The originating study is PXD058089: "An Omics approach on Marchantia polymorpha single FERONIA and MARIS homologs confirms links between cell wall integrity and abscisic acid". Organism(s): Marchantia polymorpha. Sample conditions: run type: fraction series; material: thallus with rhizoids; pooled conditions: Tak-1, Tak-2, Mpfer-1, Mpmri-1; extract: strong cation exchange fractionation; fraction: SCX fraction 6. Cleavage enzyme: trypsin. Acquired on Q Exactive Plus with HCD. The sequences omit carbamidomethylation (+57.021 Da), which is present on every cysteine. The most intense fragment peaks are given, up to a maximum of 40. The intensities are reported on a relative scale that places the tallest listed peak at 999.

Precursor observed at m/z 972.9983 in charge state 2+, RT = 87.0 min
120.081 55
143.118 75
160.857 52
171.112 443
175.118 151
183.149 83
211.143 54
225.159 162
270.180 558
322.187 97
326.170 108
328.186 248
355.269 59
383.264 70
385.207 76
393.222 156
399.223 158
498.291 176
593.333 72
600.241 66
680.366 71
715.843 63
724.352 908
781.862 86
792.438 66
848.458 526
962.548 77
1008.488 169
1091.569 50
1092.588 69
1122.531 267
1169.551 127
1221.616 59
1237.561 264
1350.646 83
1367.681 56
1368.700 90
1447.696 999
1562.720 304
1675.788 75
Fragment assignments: y1 +R = 175.118, y2 +F = 322.187, y3 +A = 393.222, y5 +SI = 593.333, y6 +S = 680.366, y8 +PA = 848.458, y9 +C = 1008.488, y10 +N = 1122.531, y11 +D = 1237.561, y12 +L = 1350.646, y13 +P = 1447.696, y13^2 = 724.352, y14 +D = 1562.720, y14^2 = 781.862, b2 +VA = 171.112, b3 +V = 270.180, b4 +L = 383.264, b5 +D = 498.291, y13-NH3^2 = 715.843, a2 = 143.118, a4 = 355.269, internal PL-CO = 183.149, internal PL = 211.143, internal LDP = 326.170, internal VLD = 328.186, internal AVLD = 399.223, internal PLDNC = 600.241, imm. F = 120.081
Candidates:
- VAVLDPLDNCPASSIAFR - confident
PTMs: only the fixed ones
Calculated mass: 1943.9775 Da
Precursor mass error: +2.3 ppm
Intensity explained: 87%
Backbone bonds with an ion: 14 of 17
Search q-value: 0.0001
Protein: phosphoribosylaminoimidazole carboxylase (AXG93_2062s1180, A0A176VEU2)
Location: 136-153
Protein's organism: Marchantia polymorpha
Precursor neutral mass: 1943.982 Da